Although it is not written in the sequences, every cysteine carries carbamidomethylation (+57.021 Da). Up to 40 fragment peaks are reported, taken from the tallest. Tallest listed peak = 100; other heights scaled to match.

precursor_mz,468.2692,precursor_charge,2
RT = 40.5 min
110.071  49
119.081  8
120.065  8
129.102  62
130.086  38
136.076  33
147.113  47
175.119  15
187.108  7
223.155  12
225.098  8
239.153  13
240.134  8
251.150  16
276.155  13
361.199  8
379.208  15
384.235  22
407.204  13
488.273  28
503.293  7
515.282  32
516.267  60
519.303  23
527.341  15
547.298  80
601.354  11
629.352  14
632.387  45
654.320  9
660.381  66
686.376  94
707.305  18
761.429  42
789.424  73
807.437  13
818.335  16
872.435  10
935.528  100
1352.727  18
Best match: LRNYLEK - tentative
Precursor neutral mass: 934.524 Da
Labelled peaks: 129.102 -> y1-H2O | 130.086 -> y1-NH3 | 136.076 -> Imm-Y | 147.113 -> y1 | 276.155 -> y2 | 384.235 -> b3 | 519.303 -> a4 | 547.298 -> b4 | 632.387 -> a5 | 660.381 -> b5 | 761.429 -> a6 | 789.424 -> b6 | 935.528 -> precursor

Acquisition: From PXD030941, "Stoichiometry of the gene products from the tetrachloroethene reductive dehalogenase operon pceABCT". Digestion enzyme: trypsin. Instrument = Orbitrap Exploris 480.